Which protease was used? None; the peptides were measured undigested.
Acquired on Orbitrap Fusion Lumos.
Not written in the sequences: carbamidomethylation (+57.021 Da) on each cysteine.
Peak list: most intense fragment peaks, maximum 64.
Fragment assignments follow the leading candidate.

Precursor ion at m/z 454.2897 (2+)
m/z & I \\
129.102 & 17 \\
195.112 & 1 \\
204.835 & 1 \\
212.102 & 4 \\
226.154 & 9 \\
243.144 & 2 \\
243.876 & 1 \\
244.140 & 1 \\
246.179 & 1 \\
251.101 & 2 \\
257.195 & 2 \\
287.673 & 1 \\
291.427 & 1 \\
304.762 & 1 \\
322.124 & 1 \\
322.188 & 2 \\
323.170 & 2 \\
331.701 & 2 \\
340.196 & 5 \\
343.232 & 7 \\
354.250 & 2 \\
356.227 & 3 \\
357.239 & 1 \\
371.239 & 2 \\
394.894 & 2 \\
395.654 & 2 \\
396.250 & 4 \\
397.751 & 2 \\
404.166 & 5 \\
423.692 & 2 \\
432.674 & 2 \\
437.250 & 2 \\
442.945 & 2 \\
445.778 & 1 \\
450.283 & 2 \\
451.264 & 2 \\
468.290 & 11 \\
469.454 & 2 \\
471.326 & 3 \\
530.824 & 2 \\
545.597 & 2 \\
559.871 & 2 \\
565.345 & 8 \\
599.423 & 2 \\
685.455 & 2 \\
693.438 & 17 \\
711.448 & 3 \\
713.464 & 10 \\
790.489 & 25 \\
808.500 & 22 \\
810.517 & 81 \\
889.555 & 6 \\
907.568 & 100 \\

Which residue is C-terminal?
Valine, i.e. V.

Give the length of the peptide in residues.
The peptide has 8 residues.

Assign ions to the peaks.
195.112 (b2), 246.179 (y2), 331.701 (b6^2), 340.196 (internal PNK), 343.232 (y3), 354.250 (internal KKP), 357.239 (y6^2), 371.239 (internal NKK), 437.250 (b4), 445.778 (precursor-NH3^2), 468.290 (internal PNKK), 471.326 (y4), 565.345 (b5), 599.423 (y5), 693.438 (internal PNKKPK), 713.464 (y6), 790.489 (b7), 810.517 (y7), 907.568 (precursor)

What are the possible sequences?
PPNKKPKV (0.99)